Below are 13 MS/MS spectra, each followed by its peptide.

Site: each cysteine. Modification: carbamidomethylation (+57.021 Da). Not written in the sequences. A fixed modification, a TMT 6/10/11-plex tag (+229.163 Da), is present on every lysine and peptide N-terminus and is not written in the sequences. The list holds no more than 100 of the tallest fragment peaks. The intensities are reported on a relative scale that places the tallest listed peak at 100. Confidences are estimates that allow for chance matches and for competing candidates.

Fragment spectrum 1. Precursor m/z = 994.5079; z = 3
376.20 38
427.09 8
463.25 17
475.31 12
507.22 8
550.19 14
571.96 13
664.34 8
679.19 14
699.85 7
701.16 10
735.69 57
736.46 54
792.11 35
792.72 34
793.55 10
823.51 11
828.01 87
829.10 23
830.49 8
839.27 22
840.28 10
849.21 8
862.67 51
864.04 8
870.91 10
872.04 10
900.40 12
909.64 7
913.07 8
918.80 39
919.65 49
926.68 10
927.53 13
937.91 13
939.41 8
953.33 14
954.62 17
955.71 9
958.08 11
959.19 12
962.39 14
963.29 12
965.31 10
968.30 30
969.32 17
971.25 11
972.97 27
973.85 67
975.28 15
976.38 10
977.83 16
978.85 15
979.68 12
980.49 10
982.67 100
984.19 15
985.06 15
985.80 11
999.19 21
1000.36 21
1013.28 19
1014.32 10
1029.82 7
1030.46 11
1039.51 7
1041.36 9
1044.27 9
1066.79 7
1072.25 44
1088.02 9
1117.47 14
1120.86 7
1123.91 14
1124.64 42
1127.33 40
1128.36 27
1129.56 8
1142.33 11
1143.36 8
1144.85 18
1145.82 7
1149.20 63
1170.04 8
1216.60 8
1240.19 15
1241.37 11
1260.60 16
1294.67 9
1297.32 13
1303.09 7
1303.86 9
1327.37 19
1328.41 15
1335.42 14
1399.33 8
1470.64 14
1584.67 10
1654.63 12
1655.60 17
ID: DAWVQAIESQILASLQCCESSK [99%]
Modifications: only the fixed ones
Chemical formula: C122[13C]8H211N31[15N]2O42S2
Backbone bonds with an ion: 15 of 21
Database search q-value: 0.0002
Species: Mus musculus
Fragment matches: {"b16-H2O++": 982.67, "b13++": 828.01, "b11++": 735.69, "b17++": 1072.25, "y7": 1127.33, "b15-H2O++": 918.80, "y1": 376.20, "b12++": 792.11, "y7 13C": 1128.36, "y5": 839.27, "y6": 999.19, "b7": 1013.28, "y9": 1327.37, "y2": 463.25, "y15++": 985.06, "y9 13C": 1328.41, "y8": 1240.19, "y3": 550.19, "y4": 679.19, "b11": 1470.64, "b6": 900.40, "b13": 1654.63, "y8 13C": 1241.37, "b8": 1142.33, "b4": 701.16, "b7 13C": 1014.32, "y5 13C": 840.28, "b21++": 1303.86, "y16++": 1041.36, "b19++": 1216.60, "b7++": 507.22, "b8 13C": 1143.36, "y9++": 664.34, "y10++": 699.85}

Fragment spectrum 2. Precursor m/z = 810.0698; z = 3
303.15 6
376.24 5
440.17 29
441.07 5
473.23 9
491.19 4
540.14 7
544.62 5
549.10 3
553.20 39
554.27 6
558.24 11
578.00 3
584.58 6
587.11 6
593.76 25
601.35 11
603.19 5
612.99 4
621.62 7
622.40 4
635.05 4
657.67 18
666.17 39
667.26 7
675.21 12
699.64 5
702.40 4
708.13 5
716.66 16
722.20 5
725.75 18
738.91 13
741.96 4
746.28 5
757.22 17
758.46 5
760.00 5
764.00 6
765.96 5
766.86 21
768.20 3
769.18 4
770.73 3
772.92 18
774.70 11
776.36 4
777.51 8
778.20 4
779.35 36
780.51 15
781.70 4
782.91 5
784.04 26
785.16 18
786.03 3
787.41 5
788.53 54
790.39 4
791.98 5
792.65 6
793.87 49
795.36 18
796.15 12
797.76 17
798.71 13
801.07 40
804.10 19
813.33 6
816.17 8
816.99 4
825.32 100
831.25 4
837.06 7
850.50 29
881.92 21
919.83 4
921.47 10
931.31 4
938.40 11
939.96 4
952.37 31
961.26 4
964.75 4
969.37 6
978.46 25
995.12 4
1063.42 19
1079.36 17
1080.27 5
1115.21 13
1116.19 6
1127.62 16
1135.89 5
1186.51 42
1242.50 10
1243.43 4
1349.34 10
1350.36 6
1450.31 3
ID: SSSSGSDDYAYTQALLLHQR [99%]
Modifications: only the fixed ones
Chemical formula: C101[13C]4H163N28[15N]O37
Backbone bonds with an ion: 14 of 19
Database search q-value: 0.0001
Species: Mus musculus
Fragment matches: {"b14++": 825.32, "b10": 1186.51, "y5": 666.17, "y4": 553.20, "y6": 779.35, "b8": 952.37, "y3": 440.17, "y7": 850.50, "y8": 978.46, "b10++": 593.76, "b15++": 881.92, "p-H2O+++": 804.10, "b18++": 1063.42, "y11++": 657.67, "b12++": 725.75, "y9": 1079.36, "b12-H2O++": 716.66, "b19++": 1127.62, "y6 13C": 780.51, "b9": 1115.21, "y12++": 738.91, "b11++": 675.21, "b9++": 558.24, "b16++": 938.40, "b11": 1349.34, "y10": 1242.50, "b3-H2O": 473.23, "b14-H2O++": 816.17, "y5 13C": 667.26, "b11 13C": 1350.36, "b9 13C": 1116.19, "y2": 303.15, "y17++": 969.37, "y4 13C": 554.27, "y9 13C": 1080.27, "y3 13C": 441.07, "b6": 722.20, "y10 13C": 1243.43, "b3": 491.19}

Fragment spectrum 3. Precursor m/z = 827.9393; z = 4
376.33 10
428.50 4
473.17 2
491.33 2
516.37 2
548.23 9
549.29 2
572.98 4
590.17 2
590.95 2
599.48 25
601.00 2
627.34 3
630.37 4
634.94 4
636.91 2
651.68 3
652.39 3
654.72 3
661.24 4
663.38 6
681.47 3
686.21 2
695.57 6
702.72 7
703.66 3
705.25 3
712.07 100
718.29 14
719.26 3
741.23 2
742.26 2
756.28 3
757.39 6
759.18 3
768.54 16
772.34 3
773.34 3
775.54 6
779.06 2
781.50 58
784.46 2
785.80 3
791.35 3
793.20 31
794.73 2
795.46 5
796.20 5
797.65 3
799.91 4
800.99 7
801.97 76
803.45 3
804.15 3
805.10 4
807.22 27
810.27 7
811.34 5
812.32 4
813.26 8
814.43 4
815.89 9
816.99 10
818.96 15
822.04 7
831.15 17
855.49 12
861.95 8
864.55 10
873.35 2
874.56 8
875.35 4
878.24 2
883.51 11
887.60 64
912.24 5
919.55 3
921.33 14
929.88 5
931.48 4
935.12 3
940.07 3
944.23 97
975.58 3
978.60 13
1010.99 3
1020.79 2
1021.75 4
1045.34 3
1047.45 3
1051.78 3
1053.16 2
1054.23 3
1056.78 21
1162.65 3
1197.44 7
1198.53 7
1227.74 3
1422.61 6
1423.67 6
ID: GLRGECELGTSGDVLLPGAPSTGHGLGDK [99%]
Modifications: only the fixed ones
Chemical formula: C135[13C]8H236N38[15N]2O47S
Backbone bonds with an ion: 12 of 28
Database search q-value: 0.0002
Species: Mus musculus
Fragment matches: {"y13++": 712.07, "b16++": 944.23, "b15++": 887.60, "b13++": 781.50, "y10++": 599.48, "b19++": 1056.78, "b14++": 831.15, "y14++": 768.54, "b26+++": 921.33, "y5": 718.29, "b28+++": 978.60, "y6": 855.49, "b25+++": 883.51, "b24+++": 864.55, "y1": 376.33, "y15-H2O++": 815.89, "y3": 548.23, "y13": 1422.61, "y13 13C": 1423.67, "y4": 661.24, "y5 13C": 719.26, "b5": 742.26, "y2": 491.33, "y3 13C": 549.29}

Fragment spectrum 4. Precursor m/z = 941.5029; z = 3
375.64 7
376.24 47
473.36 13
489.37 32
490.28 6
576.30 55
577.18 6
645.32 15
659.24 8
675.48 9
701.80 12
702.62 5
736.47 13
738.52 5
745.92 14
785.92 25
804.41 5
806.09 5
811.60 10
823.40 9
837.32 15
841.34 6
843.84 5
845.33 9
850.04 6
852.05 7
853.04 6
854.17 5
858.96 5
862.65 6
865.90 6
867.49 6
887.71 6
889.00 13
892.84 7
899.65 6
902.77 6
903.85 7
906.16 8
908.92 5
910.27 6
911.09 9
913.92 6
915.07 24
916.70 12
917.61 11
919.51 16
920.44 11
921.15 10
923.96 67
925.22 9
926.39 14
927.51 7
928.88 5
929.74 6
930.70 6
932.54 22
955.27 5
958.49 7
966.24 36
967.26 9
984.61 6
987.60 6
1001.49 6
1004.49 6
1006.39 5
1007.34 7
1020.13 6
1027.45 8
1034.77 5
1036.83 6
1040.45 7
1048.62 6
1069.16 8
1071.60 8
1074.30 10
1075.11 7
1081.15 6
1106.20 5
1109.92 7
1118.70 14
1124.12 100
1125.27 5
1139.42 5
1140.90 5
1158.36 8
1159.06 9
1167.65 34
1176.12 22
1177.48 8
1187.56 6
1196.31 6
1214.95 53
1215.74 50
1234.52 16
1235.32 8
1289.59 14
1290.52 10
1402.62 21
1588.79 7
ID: EYSEVEPIILSVGEEDEVSIK [99%]
Modifications: only the fixed ones
Chemical formula: C120[13C]8H206N24[15N]2O44
Backbone bonds with an ion: 13 of 20
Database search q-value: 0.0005
Species: Mus musculus
Fragment matches: {"b18++": 1124.12, "y3": 576.30, "b20-H2O++": 1214.95, "y1": 376.24, "b6": 966.24, "b19++": 1167.65, "y2": 489.37, "b12-H2O++": 785.92, "b10": 1402.62, "y6": 919.51, "y9": 1234.52, "b9++": 645.32, "b5": 837.32, "b9": 1289.59, "b11-H2O++": 736.47, "b10++ or y11-H2O++": 701.80, "y6 13C": 920.44, "b9 13C": 1290.52, "b17++": 1074.30, "b6 13C": 967.26, "y4": 675.48, "b13++": 823.40, "b8-H2O or b19-H2O++": 1158.36, "y9 13C": 1235.32, "y8": 1177.48, "b12": 1588.79, "y7": 1048.62, "y2 13C": 490.28, "y3 13C": 577.18, "y5": 804.41, "y15++": 928.88}

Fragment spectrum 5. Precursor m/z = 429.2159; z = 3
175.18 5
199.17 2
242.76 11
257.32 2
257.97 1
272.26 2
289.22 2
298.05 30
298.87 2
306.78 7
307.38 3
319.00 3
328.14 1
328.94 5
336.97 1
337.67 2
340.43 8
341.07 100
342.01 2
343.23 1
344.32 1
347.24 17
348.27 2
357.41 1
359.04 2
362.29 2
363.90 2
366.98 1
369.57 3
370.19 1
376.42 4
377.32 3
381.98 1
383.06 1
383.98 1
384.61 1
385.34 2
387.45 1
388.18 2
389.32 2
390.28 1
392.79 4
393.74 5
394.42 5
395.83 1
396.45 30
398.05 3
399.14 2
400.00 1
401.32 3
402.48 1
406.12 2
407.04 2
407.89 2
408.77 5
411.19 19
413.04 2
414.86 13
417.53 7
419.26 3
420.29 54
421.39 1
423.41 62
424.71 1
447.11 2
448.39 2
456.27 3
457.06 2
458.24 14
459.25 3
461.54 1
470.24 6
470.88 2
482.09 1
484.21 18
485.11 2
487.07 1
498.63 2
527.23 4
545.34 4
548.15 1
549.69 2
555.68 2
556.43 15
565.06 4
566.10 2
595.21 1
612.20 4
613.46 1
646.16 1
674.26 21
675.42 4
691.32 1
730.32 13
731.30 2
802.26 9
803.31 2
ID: VESEQHGDR [99%]
Modifications: only the fixed ones
Chemical formula: C49[13C]4H85N16[15N]O20
Backbone bonds with an ion: 6 of 8
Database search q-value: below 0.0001
Species: Mus musculus
Fragment matches: {"p-H2O+++": 423.41, "y5-H2O++ or y5-NH3++": 298.05, "b4": 674.26, "y4": 484.21, "y3": 347.24, "b8++": 556.43, "b2": 458.24, "y7++": 414.86, "y4++": 242.76, "b5": 802.26, "y5++": 306.78, "y1": 175.18, "b3": 545.34, "b4 13C": 675.42, "y5": 612.20, "b3-H2O": 527.23, "b2 13C": 459.25, "y4 13C": 485.11, "b5 13C": 803.31}

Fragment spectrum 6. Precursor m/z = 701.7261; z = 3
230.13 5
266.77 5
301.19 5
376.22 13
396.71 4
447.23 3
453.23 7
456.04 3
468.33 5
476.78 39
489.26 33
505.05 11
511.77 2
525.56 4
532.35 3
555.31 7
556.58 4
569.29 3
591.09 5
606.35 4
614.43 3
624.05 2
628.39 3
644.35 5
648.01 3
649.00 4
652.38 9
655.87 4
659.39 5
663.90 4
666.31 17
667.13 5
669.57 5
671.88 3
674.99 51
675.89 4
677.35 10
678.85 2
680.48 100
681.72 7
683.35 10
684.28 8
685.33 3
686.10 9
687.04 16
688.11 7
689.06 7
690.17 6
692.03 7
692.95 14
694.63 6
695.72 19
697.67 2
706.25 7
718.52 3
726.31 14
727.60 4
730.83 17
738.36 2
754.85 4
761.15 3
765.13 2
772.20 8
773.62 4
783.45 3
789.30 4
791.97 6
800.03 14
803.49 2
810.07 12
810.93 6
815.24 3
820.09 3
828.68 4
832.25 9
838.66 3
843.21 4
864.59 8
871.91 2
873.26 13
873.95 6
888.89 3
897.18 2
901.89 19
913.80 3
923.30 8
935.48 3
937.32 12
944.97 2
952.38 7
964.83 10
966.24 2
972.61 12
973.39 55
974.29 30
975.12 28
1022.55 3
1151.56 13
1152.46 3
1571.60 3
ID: AGFFGTIVEYGAERK [99%]
Modifications: only the fixed ones
Chemical formula: C92[13C]8H153N21[15N]2O26
Backbone bonds with an ion: 12 of 14
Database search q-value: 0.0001
Species: Mus musculus
Fragment matches: {"y6++": 476.78, "y14++": 901.89, "p-H2O+++": 695.72, "y11++": 726.31, "y12++": 800.03, "y1": 376.22, "y13++": 873.26, "b9": 1151.56, "b6": 810.07, "b3": 505.05, "b11-H2O++": 677.35, "b4": 652.38, "b11++": 686.10, "b14++ or y13-H2O++": 864.59, "y5-NH3": 772.20, "b7": 923.30, "y6": 952.38, "b6 13C": 810.93, "b1": 301.19, "y5": 789.30, "b9 13C": 1152.46, "b13": 1571.60, "b8": 1022.55, "b8++": 511.77}

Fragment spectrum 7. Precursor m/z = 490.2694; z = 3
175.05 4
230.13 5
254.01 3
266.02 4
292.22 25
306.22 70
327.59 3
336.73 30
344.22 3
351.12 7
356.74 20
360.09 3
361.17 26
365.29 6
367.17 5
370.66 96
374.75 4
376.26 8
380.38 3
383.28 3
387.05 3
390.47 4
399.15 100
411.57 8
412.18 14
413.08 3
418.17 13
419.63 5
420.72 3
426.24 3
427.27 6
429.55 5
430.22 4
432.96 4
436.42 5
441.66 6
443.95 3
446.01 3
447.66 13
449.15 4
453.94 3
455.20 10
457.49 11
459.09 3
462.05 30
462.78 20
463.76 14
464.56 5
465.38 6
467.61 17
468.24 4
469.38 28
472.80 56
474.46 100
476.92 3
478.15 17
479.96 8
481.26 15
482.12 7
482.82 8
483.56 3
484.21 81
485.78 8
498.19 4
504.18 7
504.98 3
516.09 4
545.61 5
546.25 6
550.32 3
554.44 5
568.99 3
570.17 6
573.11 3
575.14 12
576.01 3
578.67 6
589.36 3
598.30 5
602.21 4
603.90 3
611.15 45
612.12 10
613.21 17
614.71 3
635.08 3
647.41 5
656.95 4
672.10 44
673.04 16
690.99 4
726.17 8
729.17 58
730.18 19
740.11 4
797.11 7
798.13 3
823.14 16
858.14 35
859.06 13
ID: MIHEGPLTWR [99%]
Modifications: only the fixed ones
Chemical formula: C64[13C]4H106N17[15N]O16S
Backbone bonds with an ion: 6 of 9
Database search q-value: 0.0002
Species: Mus musculus
Fragment matches: {"b5++": 399.15, "b4++": 370.66, "p-H2O+++": 484.21, "b3++": 306.22, "y6": 729.17, "b3": 611.15, "y5": 672.10, "y7": 858.14, "y5++": 336.73, "y3": 462.05, "y2 or b1": 361.17, "y6 13C": 730.18, "y5 13C": 673.04, "y7 13C": 859.06, "b6++": 447.66, "y4": 575.14, "b3 13C": 612.12, "y1": 175.05, "y4 13C": 576.01}

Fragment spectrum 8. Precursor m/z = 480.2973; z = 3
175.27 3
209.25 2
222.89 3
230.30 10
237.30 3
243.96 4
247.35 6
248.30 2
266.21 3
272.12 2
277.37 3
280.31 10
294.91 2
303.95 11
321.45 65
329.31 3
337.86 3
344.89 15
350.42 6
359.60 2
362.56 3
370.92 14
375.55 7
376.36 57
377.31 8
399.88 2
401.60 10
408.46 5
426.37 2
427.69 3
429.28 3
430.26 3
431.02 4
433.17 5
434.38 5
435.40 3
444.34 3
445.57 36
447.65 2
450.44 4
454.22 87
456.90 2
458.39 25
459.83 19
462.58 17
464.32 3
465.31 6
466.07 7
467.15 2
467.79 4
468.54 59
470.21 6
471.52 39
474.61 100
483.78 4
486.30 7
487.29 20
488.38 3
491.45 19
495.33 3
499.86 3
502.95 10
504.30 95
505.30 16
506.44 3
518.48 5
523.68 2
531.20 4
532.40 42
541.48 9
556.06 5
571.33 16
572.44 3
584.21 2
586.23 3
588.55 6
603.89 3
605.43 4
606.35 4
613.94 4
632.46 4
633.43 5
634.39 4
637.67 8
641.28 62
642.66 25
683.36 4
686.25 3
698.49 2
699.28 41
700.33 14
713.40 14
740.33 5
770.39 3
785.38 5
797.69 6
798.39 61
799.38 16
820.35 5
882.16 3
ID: VEIQVHQK [99%]
Modifications: only the fixed ones
Chemical formula: C59[13C]8H113N15[15N]2O17
Backbone bonds with an ion: 7 of 7
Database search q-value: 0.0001
Species: Mus musculus
Fragment matches: {"p-H2O+++": 474.61, "y2": 504.30, "y3++": 321.45, "y3": 641.28, "b5": 798.39, "b6++": 468.54, "y1": 376.36, "b7++": 532.40, "b4": 699.28, "b2": 458.39, "y2-NH3": 487.29, "y6++": 491.45, "y2 13C": 505.30, "b3": 571.33, "b5 13C": 799.38, "b4 13C": 700.33, "y4++": 370.92, "y1 13C": 377.31, "y4": 740.33, "b3 13C": 572.44, "b1": 329.31, "y2-NH3 13C": 488.38}

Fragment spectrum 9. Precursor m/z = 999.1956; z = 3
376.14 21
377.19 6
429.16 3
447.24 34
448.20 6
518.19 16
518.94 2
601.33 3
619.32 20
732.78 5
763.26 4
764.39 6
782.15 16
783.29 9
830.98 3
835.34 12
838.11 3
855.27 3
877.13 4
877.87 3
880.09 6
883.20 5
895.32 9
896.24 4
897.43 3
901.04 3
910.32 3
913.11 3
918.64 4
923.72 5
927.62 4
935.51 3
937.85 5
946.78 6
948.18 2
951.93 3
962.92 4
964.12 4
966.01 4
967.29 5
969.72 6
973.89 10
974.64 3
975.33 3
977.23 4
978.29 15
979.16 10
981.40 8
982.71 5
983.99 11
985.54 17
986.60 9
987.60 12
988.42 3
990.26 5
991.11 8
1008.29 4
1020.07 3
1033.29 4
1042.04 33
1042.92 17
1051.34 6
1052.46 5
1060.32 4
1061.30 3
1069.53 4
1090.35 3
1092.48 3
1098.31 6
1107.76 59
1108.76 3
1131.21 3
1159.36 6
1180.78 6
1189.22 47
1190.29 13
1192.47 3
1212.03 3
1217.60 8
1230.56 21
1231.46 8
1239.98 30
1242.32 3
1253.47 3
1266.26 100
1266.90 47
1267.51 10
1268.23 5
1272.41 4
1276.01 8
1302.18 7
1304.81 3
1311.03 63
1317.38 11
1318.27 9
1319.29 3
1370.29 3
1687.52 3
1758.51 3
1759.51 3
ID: FDIFEDYASPTTAAQTLLYTAAK [99%]
Modifications: only the fixed ones
Chemical formula: C133[13C]8H213N27[15N]2O42
Backbone bonds with an ion: 8 of 22
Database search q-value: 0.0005
Species: Mus musculus
Fragment matches: {"b21-H2O++": 1266.26, "b22++": 1311.03, "b18++": 1107.76, "b19++": 1189.22, "y2": 447.24, "b17-H2O++": 1042.04, "b20++": 1239.98, "b8 or b20-H2O++": 1230.56, "y1": 376.14, "y4": 619.32, "b16-H2O++": 985.54, "y5 or y13-H2O++": 782.15, "y3": 518.19, "b6-H2O": 978.29, "b13-H2O++": 835.34, "b9": 1317.38, "b6-H2O 13C": 979.16, "b9 13C": 1318.27, "y6": 895.32, "y5-H2O": 764.39, "b7": 1159.36, "y6 13C": 896.24, "y2-H2O": 429.16, "y4-H2O": 601.33}

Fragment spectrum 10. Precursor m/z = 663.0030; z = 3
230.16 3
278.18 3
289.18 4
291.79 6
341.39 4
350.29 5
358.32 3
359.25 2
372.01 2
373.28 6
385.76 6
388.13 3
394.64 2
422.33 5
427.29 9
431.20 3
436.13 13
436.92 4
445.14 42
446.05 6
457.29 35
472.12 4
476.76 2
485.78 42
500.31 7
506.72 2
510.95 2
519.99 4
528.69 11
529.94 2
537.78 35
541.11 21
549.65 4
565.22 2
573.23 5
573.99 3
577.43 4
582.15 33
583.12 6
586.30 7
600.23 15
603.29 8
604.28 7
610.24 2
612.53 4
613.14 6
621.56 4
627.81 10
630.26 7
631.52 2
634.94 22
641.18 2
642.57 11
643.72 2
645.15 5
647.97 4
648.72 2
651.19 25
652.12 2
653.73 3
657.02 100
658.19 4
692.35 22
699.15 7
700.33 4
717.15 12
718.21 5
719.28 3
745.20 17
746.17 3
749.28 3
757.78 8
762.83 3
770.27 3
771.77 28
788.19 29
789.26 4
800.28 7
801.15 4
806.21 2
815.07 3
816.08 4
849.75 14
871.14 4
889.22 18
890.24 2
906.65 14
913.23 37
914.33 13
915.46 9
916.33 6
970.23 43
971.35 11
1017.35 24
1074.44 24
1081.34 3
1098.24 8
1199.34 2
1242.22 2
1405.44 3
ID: QNTGSATQGPAYHGVNR [99%]
Modifications: only the fixed ones
Chemical formula: C80[13C]4H132N27[15N]O28
Backbone bonds with an ion: 15 of 16
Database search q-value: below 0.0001
Species: Mus musculus
Fragment matches: {"p-H2O+++": 657.02, "y9": 970.23, "y4": 445.14, "y9++": 485.78, "y8": 913.23, "b9++": 537.78, "y8++": 457.29, "y5": 582.15, "b6": 788.19, "b13++": 771.77, "b8": 1017.35, "b9": 1074.44, "y10-NH3++ or y10-H2O++": 541.11, "b7": 889.22, "y6": 745.20, "y11++": 600.23, "b16++": 906.65, "b15++": 849.75, "y8 13C": 914.33, "b5": 717.15, "y9 13C": 971.35, "b9-H2O++": 528.69, "b14++": 800.28, "b4": 630.26, "b10++": 586.30, "y5 13C": 583.12, "y4 13C": 446.05, "b3": 573.23, "b5 13C": 718.21, "y10++": 549.65, "b6 13C": 789.26, "b2": 472.12, "b6-H2O": 770.27, "y3": 388.13, "y10-NH3": 1081.34, "b12": 1405.44, "y6 13C": 746.17, "y11": 1199.34, "b7 13C": 890.24}

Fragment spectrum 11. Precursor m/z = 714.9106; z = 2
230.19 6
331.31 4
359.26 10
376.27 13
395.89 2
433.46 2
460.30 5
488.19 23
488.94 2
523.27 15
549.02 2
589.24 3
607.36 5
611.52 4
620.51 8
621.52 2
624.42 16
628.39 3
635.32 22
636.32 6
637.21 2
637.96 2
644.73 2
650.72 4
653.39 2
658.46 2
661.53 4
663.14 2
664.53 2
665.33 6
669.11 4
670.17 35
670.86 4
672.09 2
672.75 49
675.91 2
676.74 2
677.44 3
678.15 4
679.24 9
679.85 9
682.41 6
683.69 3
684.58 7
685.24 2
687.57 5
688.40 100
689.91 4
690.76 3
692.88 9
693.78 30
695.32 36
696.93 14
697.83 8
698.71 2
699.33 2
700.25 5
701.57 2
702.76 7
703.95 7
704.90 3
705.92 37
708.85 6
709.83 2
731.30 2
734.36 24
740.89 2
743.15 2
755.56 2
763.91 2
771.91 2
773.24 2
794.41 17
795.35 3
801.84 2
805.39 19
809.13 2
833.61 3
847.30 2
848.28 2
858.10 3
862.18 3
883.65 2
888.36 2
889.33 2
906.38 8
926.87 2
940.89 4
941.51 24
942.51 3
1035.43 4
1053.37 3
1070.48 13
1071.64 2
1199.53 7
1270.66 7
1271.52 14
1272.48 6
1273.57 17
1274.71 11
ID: EEFVATFK [99%]
Modifications: only the fixed ones
Chemical formula: C62[13C]8H107N11[15N]2O18
Backbone bonds with an ion: 7 of 7
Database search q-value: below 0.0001
Fragment matches: {"p-H2O++": 705.92, "y4": 695.32, "y6": 941.51, "b4": 734.36, "b2": 488.19, "b3": 635.32, "b5": 805.39, "y5": 794.41, "y3": 624.42, "y2": 523.27, "y7": 1070.48, "y1": 376.27, "b1": 359.26, "b6": 906.38, "b3 13C": 636.32, "a2": 460.30, "b7-H2O": 1035.43, "a1": 331.31, "y5 13C": 795.35, "y4-H2O": 677.44, "y6 13C": 942.51, "b6-H2O": 888.36, "y7 13C": 1071.64, "b6-H2O 13C": 889.33}

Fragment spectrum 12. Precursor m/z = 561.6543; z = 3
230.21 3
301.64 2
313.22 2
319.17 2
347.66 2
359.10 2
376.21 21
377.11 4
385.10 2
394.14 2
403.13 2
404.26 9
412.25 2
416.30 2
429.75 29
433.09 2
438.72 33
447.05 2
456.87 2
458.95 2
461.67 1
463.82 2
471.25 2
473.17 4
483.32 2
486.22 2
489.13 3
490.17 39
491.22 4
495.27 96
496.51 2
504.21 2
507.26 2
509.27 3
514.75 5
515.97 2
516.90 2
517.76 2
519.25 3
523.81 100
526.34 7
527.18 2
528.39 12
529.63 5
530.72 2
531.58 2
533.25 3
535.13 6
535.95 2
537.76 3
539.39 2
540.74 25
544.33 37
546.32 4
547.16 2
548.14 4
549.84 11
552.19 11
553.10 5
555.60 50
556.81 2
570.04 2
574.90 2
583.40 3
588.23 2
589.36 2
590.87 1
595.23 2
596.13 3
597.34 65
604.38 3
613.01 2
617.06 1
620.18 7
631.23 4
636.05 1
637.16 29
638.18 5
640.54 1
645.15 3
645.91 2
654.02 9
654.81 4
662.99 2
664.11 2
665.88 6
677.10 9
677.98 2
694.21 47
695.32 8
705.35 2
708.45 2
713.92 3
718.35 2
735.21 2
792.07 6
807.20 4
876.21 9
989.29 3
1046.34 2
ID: ASATASSALGFNK [99%]
Modifications: only the fixed ones
Chemical formula: C68[13C]8H125N17[15N]2O23
Backbone bonds with an ion: 8 of 12
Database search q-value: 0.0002
Species: Mus musculus
Fragment matches: {"b10++": 523.81, "b9++": 495.27, "b11++": 597.34, "p-H2O+++": 555.60, "y4": 694.21, "y2": 490.17, "b8++": 438.72, "y3": 637.16, "b8-H2O++": 429.75, "y1": 376.21, "b8": 876.21, "b12++": 654.02, "y5++": 404.26, "y4-NH3": 677.10, "y4 13C": 695.32, "y3-NH3": 620.18, "y3 13C": 638.18, "y5": 807.20, "b5": 631.23, "y2 13C": 491.22, "y1 13C": 377.11, "y2-NH3": 473.17, "b9": 989.29, "y7++": 483.32, "b7++": 403.13, "b10": 1046.34, "y4-NH3 13C": 677.98}

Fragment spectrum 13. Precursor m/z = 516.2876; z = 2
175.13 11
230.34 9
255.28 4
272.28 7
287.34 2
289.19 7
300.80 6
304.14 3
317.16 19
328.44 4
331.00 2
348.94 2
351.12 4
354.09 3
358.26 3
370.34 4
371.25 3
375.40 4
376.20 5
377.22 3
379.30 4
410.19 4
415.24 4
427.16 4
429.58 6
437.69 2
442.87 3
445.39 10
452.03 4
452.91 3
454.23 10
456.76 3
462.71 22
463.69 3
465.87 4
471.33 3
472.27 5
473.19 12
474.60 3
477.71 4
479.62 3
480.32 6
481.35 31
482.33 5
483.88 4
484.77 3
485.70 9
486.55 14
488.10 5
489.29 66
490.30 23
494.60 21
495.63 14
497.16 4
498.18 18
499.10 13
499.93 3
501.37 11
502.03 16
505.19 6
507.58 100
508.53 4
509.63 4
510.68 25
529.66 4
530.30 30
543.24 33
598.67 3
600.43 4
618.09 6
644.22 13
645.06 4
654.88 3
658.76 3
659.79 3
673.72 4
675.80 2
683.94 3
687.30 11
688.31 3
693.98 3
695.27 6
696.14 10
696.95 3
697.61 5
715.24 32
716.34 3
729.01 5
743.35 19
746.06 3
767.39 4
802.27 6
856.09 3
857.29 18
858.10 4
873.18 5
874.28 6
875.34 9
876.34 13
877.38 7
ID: SPETVNR [95%]
Modifications: only the fixed ones
Chemical formula: C40[13C]4H75N12[15N]O15
Backbone bonds with an ion: 5 of 6
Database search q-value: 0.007
Species: Mus musculus
Fragment matches: {"p-H2O++": 507.58, "y4": 489.29, "b3": 543.24, "y6": 715.24, "y4 13C": 490.30, "b1": 317.16, "b5": 743.35, "b6": 857.29, "b4": 644.22, "y1": 175.13, "b6 13C": 858.10, "b4 13C": 645.06, "y6 13C": 716.34}

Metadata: Taxon: Mus musculus. Enzymatic digestion was performed using trypsin. Which fragmentation method? CID. Fragment tolerance: 0.5 m/z.